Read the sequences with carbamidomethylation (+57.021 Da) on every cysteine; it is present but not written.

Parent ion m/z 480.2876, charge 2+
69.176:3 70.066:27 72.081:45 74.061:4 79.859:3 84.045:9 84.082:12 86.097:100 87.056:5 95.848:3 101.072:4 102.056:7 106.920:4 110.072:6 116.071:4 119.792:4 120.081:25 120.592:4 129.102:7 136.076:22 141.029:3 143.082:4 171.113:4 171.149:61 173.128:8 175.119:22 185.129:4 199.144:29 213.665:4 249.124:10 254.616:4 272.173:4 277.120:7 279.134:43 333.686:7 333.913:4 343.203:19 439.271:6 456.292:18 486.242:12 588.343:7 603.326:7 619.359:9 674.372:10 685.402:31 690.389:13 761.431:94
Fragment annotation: 175.12 y1 +R, 456.29 y4 +PAL, 619.36 y5 +Y, 690.39 y6 +A, 761.43 y7 +A, 199.14 b2 +VV, 439.27 y4-NH3, 171.15 a2, 143.08 AA internal, 171.11 VA internal, 185.13 AL internal, 70.07 imm P, 72.08 imm V, 86.10 imm L/I, 136.08 imm Y
Potential peptides:
1) VVAAYPALR 0.99
Chemical formula: C45H74N12O11
Calculated mass: 958.5600 Da
Intensity explained: 62%
Cleavages seen: 5 of 8
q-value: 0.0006
Residues the ladder does not order: P6-L8

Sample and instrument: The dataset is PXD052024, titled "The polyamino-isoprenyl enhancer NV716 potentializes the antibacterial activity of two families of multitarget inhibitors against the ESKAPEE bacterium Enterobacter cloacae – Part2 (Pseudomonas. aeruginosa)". The sample was prepared from Pseudomonas aeruginosa BWHPSA046. Conditions of this sample: strain: PAO1; material: total cell lysate; extract: streptavidin enrichment of desthiobiotin-clicked proteins. The proteins underwent trypsin digestion. Analysis was carried out on Q Exactive Plus. Fragment m/z values are singly charged equivalents where a charge could be assigned, and as recorded otherwise.